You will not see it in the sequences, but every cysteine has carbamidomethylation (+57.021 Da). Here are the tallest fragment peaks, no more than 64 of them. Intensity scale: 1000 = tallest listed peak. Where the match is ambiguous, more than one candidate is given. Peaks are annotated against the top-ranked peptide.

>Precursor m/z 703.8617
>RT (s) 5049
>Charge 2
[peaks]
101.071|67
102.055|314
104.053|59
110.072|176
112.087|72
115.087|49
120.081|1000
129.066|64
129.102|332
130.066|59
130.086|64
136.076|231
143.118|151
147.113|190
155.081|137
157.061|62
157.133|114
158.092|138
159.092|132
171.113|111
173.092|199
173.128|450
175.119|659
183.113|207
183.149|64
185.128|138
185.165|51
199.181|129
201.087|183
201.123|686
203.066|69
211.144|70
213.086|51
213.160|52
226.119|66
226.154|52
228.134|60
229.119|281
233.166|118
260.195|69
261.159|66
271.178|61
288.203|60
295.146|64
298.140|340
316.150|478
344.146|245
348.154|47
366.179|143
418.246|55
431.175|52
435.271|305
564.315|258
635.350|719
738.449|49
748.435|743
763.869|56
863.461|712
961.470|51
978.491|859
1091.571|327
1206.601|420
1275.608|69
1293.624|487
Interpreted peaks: imm F = 120.081, y8 = 978.491, y6 = 748.435, y5 = 635.350, y7 = 863.461, b2 = 201.123, y1 = 175.119, y11 = 1293.624, b3 = 316.150, a2 = 173.128, y10 = 1206.601, b3-H2O = 298.140, y9 = 1091.571, imm E = 102.055, y3 = 435.271, internal DL = 229.119, y4 = 564.315, internal DLD = 344.146, b2-H2O = 183.113, internal AE-CO = 173.092, internal AE = 201.087, y1-NH3 = 158.092, internal IA = 185.128, internal FL-CO = 233.166, internal IA-CO = 157.133, imm R-NH3 = 112.087, internal SD = 203.066, internal FL = 261.159, y2-NH3 = 271.178, y2 = 288.203, y3-NH3 = 418.246, internal SDLD = 431.175, y8-NH3 = 961.470, internal AEF = 348.154
Best candidate: ISDLDDIAEFLR [very high, 99%]
PTMs: none
Chemical formula: C62H99N15O22
Monoisotopic mass: 1405.7089 Da
Backbone bonds with an ion: 11 of 11
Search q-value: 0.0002
Protein match: Transcription-repair-coupling factor (mfd, N0BAZ9)
Residues: 830-841
Observed mass: 1405.709 Da
Order not shown by the fragments: none

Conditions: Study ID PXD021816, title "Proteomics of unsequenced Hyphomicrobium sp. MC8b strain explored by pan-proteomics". This sample is of Hyphomicrobium sp. MC8b origin. Cell pellets lysed in LDS buffer with bead beating; short SDS-PAGE, single gel band in-gel trypsin digestion; nanoLC C18 90-min gradient on Q Exactive HF, Top20 data-dependent HCD, label-free quantification. Sample conditions: strain: MC8b; material: cells; medium: mineral minimal medium; time: exponential phase; genome: PRJEB40967. Enzymatic digestion was performed using trypsin. The mass spectrometer was Q Exactive HF.